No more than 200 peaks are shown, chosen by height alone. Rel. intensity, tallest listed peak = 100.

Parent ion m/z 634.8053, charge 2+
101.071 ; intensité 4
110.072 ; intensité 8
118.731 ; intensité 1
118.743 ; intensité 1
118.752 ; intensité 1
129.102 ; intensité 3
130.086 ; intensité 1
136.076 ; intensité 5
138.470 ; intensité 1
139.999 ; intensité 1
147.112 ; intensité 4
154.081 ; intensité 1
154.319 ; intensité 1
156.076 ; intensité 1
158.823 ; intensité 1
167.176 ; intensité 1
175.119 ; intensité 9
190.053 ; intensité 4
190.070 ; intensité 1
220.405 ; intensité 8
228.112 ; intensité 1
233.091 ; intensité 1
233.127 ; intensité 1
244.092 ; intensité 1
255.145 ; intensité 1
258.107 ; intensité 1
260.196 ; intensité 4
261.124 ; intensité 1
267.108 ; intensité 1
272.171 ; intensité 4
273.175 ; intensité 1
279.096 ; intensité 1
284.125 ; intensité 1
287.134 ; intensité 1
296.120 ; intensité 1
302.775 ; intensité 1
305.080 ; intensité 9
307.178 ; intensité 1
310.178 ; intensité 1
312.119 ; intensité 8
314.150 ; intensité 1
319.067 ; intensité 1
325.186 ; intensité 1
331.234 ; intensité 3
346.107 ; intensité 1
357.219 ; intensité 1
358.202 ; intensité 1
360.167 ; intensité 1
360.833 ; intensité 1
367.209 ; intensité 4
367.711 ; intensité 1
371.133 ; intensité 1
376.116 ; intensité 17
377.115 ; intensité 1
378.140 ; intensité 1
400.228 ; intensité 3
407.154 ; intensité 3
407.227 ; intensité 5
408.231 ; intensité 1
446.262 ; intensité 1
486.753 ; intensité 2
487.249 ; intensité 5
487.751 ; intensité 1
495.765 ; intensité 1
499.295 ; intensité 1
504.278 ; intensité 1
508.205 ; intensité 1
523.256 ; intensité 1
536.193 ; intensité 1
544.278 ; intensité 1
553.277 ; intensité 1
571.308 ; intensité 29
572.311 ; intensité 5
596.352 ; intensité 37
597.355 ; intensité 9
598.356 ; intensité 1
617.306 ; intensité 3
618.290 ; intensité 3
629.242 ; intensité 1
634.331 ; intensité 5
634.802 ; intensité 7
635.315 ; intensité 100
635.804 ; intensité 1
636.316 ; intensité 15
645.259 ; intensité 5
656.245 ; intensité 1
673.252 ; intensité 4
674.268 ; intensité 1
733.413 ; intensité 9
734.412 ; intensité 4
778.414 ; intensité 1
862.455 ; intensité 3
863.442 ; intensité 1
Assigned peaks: 175.119 y1, 272.171 y2, 400.228 y3, 499.295 y4, 596.352 y5, 733.413 y6, 367.209 y6++, 862.455 y7, 495.765 y8++, 553.277 y9++, 279.096 b2, 407.154 b3, 536.193 b4, 673.252 b5, 255.145 y2-NH3, 486.753 y8-H2O++, 487.249 y8-NH3++, 544.278 y9-H2O++, 508.205 a4, 645.259 a5, 634.802 p++, 244.092 internal-DQ, 258.107 internal-QE, 267.108 internal-EH, 325.186 internal-PVQ, 101.071 immonium Q, 110.072 immonium H, 136.076 immonium Y, 273.175 y2 isotope, 367.711 y6++ isotope, 487.751 y8-NH3++ isotope, 597.355 y5 isotope, 598.356 y5 2nd isotope, 734.412 y6 isotope
Candidate sequences:
* YDQEHPVQPR | very high, 99%
Elemental formula: C55H81N17O18; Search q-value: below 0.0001; Neutral mass: 1267.596 Da; Order not fixed by the main ion series: none

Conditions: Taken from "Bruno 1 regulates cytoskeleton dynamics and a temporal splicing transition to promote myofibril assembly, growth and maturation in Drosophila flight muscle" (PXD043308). The biological source of the sample is Drosophila melanogaster. Protease: trypsin. Peptides were fragmented with HCD and the spectra were recorded on Q Exactive HF.